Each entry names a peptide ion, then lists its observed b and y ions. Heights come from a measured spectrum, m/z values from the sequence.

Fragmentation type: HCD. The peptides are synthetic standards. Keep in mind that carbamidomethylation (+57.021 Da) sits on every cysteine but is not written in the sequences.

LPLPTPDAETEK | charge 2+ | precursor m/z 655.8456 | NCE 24
(147.113 19) y1, (211.144 47) b2, (324.228 40) b3, (494.235 29) y9(2+), (550.777 23) y10(2+), (599.304 24) y11(2+), (692.310 8) y6, (789.362 24) y7, (890.410 17) y8, (987.463 100) y9

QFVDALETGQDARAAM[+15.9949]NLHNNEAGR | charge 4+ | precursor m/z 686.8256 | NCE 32
(175.119 9) y1, (232.140 3) y2, (276.134 48) b2, (303.178 22) y3, (342.169 1) y9(3+), (375.203 19) b3, (399.186 40) y7(2+), (432.220 5) y4, (455.728 10) y8(2+), (490.230 3) b4
(512.750 5) y9(2+), (514.251 35) y14(3+), (546.263 25) y5, (552.594 3) y15(3+), (561.267 3) b5, (586.267 2) y10(2+), (595.280 6) y16(3+), (614.287 26) y17(3+), (621.786 4) y11(2+), (647.970 81) y18(3+)
(660.306 74) y6, (690.984 100) y19(3+), (728.679 77) y20(3+), (752.358 50) y21(3+), (770.874 26) y14(2+), (787.384 4) b15(2+), (790.700 60) y22(3+), (797.365 50) y7, (803.393 3) b7, (823.723 24) y23(3+)
(828.387 11) y15(2+), (892.416 8) y16(2+), (910.449 4) y8, (920.927 41) y17(2+), (971.451 60) y18(2+), (1024.492 3) y9, (1035.972 37) y19(2+), (1092.514 9) y20(2+), (1128.033 6) y21(2+), (1185.546 4) y22(2+)

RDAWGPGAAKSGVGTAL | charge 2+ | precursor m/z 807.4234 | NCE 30
(132.102 4) y1, (203.139 15) y2, (272.135 26) b2, (304.187 4) y3, (343.172 16) b3, (361.208 5) y4, (406.196 5) b8(2+), (460.277 4) y5, (517.298 8) y6, (529.252 75) b4
(549.278 17) b11(2+), (577.789 24) b12(2+), (586.273 66) b5, (604.330 16) y7, (627.323 25) b13(2+), (655.834 9) b14(2+), (706.357 23) b15(2+), (732.425 17) y8, (740.347 24) b7, (741.876 48) b16(2+)
(803.462 13) y9, (811.385 68) b8, (874.499 4) y10, (882.422 100) b9, (1010.517 75) b10, (1028.573 10) y12, (1085.595 13) y13, (1097.549 20) b11, (1154.570 13) b12, (1253.639 13) b13
(1310.660 8) b14, (1342.711 5) y15

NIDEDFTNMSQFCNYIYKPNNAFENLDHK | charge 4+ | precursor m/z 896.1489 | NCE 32
(147.113 24) y1, (200.103 8) y3(2+), (228.134 47) b2, (284.172 100) y2, (343.161 27) b3, (399.199 19) y3, (472.204 14) b4, (587.231 23) b5, (626.326 27) y5, (649.810 40) y11(2+)
(713.857 33) y12(2+), (734.299 15) b6, (755.368 19) y6, (795.389 30) y13(2+), (851.931 30) y14(2+), (902.437 30) y7, (933.463 26) y15(2+), (949.390 29) b8, (973.474 23) y8, (990.484 36) y16(2+)
(1070.500 32) y17(2+), (1087.517 11) y9, (1201.560 15) y10, (1208.063 15) y19(2+), (1251.579 17) y20(2+), (1298.612 98) y11

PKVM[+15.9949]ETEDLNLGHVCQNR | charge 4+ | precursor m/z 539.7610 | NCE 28
(175.119 5) y1, (226.155 7) b2, (301.154 4) b5(2+), (351.678 14) b6(2+), (404.208 5) y10(3+), (407.193 26) y6(2+), (416.199 11) b7(2+), (435.704 27) y7(2+), (472.259 6) b4, (473.713 39) b8(2+)
(492.246 32) y8(2+), (527.264 7) b14(3+), (549.267 100) y9(2+), (577.251 14) y4, (587.276 8) b10(2+), (601.301 9) b5, (605.809 43) y10(2+), (643.818 4) b11(2+), (663.323 94) y11(2+), (676.320 22) y5
(686.995 8) y17(3+), (702.349 12) b6, (727.844 48) y12(2+), (778.368 6) y13(2+), (813.378 8) y6, (870.400 15) y7, (870.408 15) b15(2+), (946.419 22) b8, (1059.503 4) b9

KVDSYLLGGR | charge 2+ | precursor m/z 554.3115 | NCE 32
(175.119 5) y1, (228.171 8) b2, (232.140 1) y2, (289.162 13) y3, (343.198 9) b3, (402.246 17) y4, (430.230 1) b4, (515.330 19) y5, (593.293 2) b5, (678.393 16) y6
(706.377 2) b6, (765.425 39) y7, (819.461 2) b7, (876.483 1) b8, (880.452 100) y8, (933.504 1) b9, (979.521 47) y9

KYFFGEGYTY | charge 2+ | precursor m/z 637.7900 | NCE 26
(182.081 92) y1, (283.129 87) y2, (292.166 6) b2, (415.198 2) b7(2+), (439.234 14) b3, (446.192 3) y3, (496.729 1) b8(2+), (503.214 2) y4, (547.253 22) b9(2+), (586.302 14) b4
(643.324 3) b5, (689.278 6) y6, (772.366 19) b6, (829.388 29) b7, (836.346 9) y7, (983.415 2) y8, (992.451 100) b8, (1093.499 84) b9

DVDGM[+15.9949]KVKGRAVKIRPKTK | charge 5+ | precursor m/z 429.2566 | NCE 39
(126.090 7) y3(3+), (147.113 100) y1, (215.103 43) b2, (248.160 30) y2, (418.610 13) y11(3+), (461.309 45) y12(3+), (473.308 25) y4, (494.331 70) y13(3+), (520.851 6) y9(2+), (537.030 48) y14(3+)
(627.412 67) y11(2+), (691.459 71) y12(2+), (740.994 66) y13(2+), (742.493 17) y6, (805.041 7) y14(2+), (870.588 6) y7

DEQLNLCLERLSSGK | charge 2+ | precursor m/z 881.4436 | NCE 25
(147.113 10) y1, (204.134 22) y2, (245.077 16) b2, (291.166 31) y3, (373.135 70) b3, (378.198 29) y4, (486.219 27) b4, (491.282 12) y5, (525.274 2) y9(2+), (600.262 20) b5
(636.306 6) b10(2+), (638.838 17) y11(2+), (647.383 29) y6, (695.380 29) y12(2+), (713.346 24) b6, (736.364 3) b12(2+), (759.409 67) y13(2+), (776.426 22) y7, (808.391 2) b14(2+), (823.930 100) y14(2+)
(889.510 22) y8, (986.461 3) b8, (1049.541 49) y9, (1115.504 4) b9, (1162.625 25) y10, (1271.605 3) b10, (1276.668 27) y11, (1384.689 6) b11, (1389.752 6) y12, (1471.721 2) b12